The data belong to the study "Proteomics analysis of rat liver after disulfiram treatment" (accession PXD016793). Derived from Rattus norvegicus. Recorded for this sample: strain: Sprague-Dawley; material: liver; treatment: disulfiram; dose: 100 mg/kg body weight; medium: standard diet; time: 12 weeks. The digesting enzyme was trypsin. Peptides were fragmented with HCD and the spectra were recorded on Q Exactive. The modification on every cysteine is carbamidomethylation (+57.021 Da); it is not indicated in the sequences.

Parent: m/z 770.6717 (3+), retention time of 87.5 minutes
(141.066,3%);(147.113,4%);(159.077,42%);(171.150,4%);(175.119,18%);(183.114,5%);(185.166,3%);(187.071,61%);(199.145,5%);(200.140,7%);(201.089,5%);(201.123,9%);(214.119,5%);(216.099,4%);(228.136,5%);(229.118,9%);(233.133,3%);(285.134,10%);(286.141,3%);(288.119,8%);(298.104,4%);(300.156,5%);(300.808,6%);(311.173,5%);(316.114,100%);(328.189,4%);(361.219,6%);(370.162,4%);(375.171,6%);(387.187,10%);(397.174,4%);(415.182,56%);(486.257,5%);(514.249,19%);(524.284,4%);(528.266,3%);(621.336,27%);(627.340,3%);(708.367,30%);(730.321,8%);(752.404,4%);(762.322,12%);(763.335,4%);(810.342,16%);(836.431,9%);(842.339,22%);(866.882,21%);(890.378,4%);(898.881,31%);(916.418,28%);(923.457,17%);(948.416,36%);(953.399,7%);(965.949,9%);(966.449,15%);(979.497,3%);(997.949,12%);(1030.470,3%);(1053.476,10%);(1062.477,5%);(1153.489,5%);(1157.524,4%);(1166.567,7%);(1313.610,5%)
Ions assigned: 175.12 is y1 +R, 361.22 is y3 +SV, 524.28 is y4 +Y, 621.34 is y5 +P, 311.17 is y5²⁺, 708.37 is y6 +S, 836.43 is y7 +Q, 923.46 is y8 +S, 1157.52 is y10 +SM[+15.9949], 762.32 is y14²⁺, 842.34 is y15²⁺ +C, 898.88 is y16²⁺ +L, 948.42 is y17²⁺ +V, 997.95 is y18²⁺ +V, 1062.48 is y19²⁺ +E, 187.07 is b2 +DA, 316.11 is b3 +E, 415.18 is b4 +V, 514.25 is b5 +V, 627.34 is b6 +L, 1153.49 is b11, 1053.48 is y9-NH3, 730.32 is y14-CH4SO²⁺, 810.34 is y15-CH4SO²⁺, 866.88 is y16-CH4SO²⁺, 916.42 is y17-CH4SO²⁺, 965.95 is y18-CH4SO²⁺, 1030.47 is y19-CH4SO²⁺, 298.10 is b3-H2O, 397.17 is b4-H2O, 159.08 is a2, 288.12 is a3, 387.19 is a4, 486.26 is a5, 171.15 is int VV-CO, 199.15 is int VV, 201.09 is int AE, 201.12 is int EV-CO, 216.10 is int SQ, 229.12 is int EV, 300.16 is int AEV, 328.19 is int EVV, 966.45 is y18-CH4SO²⁺ 13C
Match: DAEVVLCGGTESM[+15.9949]SQSPYSVR, carrying a sodium ion in place of a proton (+21.982 Da) at an undetermined site
Confidence in the match: highly likely
Organism: Rattus norvegicus; Precursor neutral mass: 2308.993 Da